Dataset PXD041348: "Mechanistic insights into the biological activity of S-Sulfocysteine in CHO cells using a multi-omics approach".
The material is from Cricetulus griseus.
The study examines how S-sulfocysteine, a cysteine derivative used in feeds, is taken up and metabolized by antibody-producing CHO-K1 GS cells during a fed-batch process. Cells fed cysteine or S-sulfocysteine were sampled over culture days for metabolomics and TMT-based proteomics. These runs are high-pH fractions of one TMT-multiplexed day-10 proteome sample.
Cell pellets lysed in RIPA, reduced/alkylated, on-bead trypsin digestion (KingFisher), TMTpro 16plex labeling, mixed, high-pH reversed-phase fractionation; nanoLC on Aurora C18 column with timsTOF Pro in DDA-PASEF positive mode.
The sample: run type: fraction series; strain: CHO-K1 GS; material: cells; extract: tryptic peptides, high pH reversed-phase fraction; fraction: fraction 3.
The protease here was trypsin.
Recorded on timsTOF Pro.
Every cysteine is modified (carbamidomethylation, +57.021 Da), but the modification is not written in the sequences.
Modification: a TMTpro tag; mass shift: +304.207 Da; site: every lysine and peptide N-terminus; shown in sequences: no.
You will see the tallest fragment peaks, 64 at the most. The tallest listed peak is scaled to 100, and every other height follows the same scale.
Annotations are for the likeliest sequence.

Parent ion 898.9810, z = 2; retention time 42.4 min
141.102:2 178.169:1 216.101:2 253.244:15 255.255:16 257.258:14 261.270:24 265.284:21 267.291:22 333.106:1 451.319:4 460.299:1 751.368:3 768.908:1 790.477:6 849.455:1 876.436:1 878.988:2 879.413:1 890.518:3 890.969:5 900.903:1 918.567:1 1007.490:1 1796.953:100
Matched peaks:
m/z 451.319: y(1) +K
m/z 790.477: y(5)
m/z 751.368: b(4)
m/z 1007.490: b(6) +QQ
m/z 1796.953: precursor
First choice: ASQCQQPAGNK
Confidence: moderate
Other contenders: n/a